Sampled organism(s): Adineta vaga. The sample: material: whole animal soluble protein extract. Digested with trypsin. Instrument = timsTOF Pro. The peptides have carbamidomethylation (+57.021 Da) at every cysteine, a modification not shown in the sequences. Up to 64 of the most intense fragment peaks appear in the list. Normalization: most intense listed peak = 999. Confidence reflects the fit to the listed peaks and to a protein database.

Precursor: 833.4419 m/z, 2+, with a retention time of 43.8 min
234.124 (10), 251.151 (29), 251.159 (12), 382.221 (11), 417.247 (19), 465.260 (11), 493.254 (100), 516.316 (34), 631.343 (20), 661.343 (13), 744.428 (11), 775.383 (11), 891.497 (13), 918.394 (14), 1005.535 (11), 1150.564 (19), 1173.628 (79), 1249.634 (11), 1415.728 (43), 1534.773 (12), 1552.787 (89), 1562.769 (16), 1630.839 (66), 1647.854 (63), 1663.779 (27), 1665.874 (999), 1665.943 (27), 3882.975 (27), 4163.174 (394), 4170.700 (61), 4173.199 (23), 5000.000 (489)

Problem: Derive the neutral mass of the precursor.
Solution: Result 1664.869 Da; calc: (m/z − 1.00728) × 2.

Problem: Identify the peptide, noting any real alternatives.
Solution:
- LHGGQPANFLDVGGGVK | almost certain

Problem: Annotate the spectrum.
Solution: 417.247: y5, 516.316: y6, 631.343: y7, 744.428: y8, 891.497: y9, 1005.535: y10, 1173.628: y12, 1415.728: y15, 1552.787: y16, 251.151: b2, 493.254: b5, 661.343: b7, 775.383: b8, 1150.564: b11, 1249.634: b12, 1534.773: y16-H2O, 465.260: a5, 1665.874: p

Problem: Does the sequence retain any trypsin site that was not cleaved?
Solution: No.

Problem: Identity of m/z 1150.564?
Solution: At m/z 1150.564 the ion is b11, which denotes the first 11 residues (LHGGQPANFLD), charge 1+.

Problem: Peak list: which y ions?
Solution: y5, y6, y7, y8, y9, y10, y12, y15 and y16.